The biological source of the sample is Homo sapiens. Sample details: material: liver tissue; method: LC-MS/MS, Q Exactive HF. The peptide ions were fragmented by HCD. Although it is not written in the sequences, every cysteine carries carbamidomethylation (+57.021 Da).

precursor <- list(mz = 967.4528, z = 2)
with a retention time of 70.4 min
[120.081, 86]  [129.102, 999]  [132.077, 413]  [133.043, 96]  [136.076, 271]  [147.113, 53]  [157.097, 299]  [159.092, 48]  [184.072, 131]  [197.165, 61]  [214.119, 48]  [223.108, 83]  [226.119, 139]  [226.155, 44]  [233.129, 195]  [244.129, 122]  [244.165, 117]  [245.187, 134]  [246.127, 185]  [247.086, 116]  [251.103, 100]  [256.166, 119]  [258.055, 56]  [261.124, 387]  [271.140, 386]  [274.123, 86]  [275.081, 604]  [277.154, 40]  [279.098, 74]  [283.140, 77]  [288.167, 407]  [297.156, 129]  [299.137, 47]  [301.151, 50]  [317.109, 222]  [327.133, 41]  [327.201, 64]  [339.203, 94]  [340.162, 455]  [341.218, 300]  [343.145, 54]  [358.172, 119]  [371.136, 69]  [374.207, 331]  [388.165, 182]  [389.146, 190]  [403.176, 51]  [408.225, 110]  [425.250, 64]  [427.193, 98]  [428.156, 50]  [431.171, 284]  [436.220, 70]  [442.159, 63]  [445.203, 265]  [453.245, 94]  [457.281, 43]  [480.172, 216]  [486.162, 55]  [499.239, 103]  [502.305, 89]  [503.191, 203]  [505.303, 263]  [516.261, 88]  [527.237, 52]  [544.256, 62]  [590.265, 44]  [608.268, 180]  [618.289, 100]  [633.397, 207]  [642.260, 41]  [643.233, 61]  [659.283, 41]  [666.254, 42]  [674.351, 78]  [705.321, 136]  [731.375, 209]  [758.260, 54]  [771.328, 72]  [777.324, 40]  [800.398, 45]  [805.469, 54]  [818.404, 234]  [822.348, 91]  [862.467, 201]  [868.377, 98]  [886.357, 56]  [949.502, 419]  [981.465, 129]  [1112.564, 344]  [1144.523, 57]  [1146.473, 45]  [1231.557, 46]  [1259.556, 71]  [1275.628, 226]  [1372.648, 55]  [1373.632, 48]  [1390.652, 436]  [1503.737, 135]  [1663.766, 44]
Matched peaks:
y2: 245.19
y4: 505.30
y5: 633.40
y8: 862.47
y9: 949.50
y10: 1112.56
y11: 1275.63
y12: 1390.65
y13: 1503.74
y14: 1663.77
b2: 157.10
b3: 271.14
b4: 431.17
b5: 544.26
b6: 659.28
b7: 822.35
y12-H2O: 1372.65
y12-NH3: 1373.63
b6-NH3: 642.26
a2: 129.10
a4: 403.18
a5: 516.26
int. GDK: 301.15
int. SGGD: 317.11
int. GGDK: 358.17
int. PYL: 374.21
int. NCI: 388.17
int. DYY: 442.16
int. KPYL: 502.31
int. NCID: 503.19
Imm-C(cam): 133.04
Imm-Y: 136.08
Proposed sequence: GVNCIDYYSGGDKPYLI - confident, 99%
Modifications: only the fixed ones
Calculated mass: 1932.8928 Da
Matched intensity: 44%
Backbone bonds with an ion: 11 of 16
From protein: Coatomer subunit beta' (COPB2, P35606)
Precursor neutral mass: 1932.891 Da
Residues the ladder does not order: G1-V2, G10-D12, P14-Y15